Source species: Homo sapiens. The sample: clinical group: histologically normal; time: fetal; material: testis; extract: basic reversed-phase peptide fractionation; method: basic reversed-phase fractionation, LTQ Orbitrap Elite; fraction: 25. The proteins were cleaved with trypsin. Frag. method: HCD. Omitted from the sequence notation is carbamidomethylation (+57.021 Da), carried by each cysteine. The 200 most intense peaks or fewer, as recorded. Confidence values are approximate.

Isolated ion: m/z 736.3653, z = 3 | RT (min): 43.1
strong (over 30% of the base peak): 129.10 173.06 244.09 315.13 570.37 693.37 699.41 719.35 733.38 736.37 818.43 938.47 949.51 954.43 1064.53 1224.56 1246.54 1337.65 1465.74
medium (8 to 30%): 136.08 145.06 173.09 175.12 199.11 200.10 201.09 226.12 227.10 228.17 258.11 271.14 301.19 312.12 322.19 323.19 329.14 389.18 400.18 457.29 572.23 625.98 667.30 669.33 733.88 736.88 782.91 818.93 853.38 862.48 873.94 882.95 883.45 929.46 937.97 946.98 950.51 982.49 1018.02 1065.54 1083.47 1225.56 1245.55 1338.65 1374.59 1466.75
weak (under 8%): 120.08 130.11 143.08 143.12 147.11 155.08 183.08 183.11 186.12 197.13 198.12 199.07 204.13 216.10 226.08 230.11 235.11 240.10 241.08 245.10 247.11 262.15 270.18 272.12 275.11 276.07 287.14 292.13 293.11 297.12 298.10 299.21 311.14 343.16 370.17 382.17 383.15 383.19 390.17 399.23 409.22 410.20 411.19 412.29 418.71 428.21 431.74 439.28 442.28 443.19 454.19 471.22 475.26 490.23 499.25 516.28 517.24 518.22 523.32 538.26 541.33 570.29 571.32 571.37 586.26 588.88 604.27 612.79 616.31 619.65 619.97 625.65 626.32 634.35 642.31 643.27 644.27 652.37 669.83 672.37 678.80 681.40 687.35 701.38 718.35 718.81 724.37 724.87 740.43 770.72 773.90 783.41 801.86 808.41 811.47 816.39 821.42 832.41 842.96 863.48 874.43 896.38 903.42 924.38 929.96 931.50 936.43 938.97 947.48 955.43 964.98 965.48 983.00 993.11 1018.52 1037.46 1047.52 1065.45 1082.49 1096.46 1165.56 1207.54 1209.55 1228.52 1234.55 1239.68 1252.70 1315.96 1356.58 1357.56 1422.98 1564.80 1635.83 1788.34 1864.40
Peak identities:
147.11 → y1 +K
204.13 → y2 +G
301.19 → y3 +P
457.29 → y4 +R
570.37 → y5 +I
699.41 → y6 +E
862.48 → y7 +Y
431.74 → y7++
949.51 → y8 +S
475.26 → y8++
1064.53 → y9 +D
1224.56 → y10 +C
612.79 → y10++
1337.65 → y11 +L
669.33 → y11++
1465.74 → y12 +K
733.38 → y12++
1564.80 → y13 +V
782.91 → y13++
1635.83 → y14 +A
818.43 → y14++
882.95 → y15++ +E
946.98 → y16++ +Q
982.49 → y17++ +A
1018.02 → y18++ +A
173.06 → b1 +(+43.01)-E
244.09 → b2 +A
315.13 → b3 +A
443.19 → b4 +Q
572.23 → b5 +E
643.27 → b6 +A
129.10 → y1-H2O
186.12 → y2-H2O
439.28 → y4-H2O
681.40 → y6-H2O
931.50 → y8-H2O
1047.52 → y9-NH3
1207.54 → y10-NH3
604.27 → y10-NH3++
724.37 → y12-H2O++
773.90 → y13-H2O++
873.94 → y15-H2O++
874.43 → y15-NH3++
937.97 → y16-H2O++
938.47 → y16-NH3++
226.08 → b2-H2O
297.12 → b3-H2O
145.06 → a1
216.10 → a2
287.14 → a3
143.08 → int AA
155.08 → int PG
173.09 → int EA-CO
183.08 → int EA-H2O
200.10 → int AQ
201.09 → int EA
228.17 → int VK
230.11 → int QE-CO
240.10 → int QE-H2O
258.11 → int QE
271.14 → int AAQ
276.07 → int CD
293.11 → int YE
299.21 → int AVK
311.14 → int AQE-H2O
329.14 → int AQE
399.23 → int EIR
400.18 → int AAQE
412.29 → int AVKL
428.21 → int QEAV
517.24 → int KLCD
136.08 → imm. Y
130.11 → y1-H2O iso1
245.10 → b2 iso1
571.37 → y5 iso1
669.83 → y11++ iso1
733.88 → y12++ iso1
783.41 → y13++ iso1
818.93 → y14++ iso1
863.48 → y7 iso1
883.45 → y15++ iso1
938.97 → y16-NH3++ iso1
947.48 → y16++ iso1
950.51 → y8 iso1
983.00 → y17++ iso1
1018.52 → y18++ iso1
1065.54 → y9 iso1
1225.56 → y10 iso1
1338.65 → y11 iso1
1466.75 → y12 iso1
First choice: (+43.01)-EAAQEAVKLCDSYEIRPGK
Posterior probability: 0.99
PTMs: carbamylation on the N-terminus | Theoretical neutral mass: 2206.0688 Da | Intensity explained: 64% | Protein's organism: Homo sapiens | Observed mass: 2206.074 Da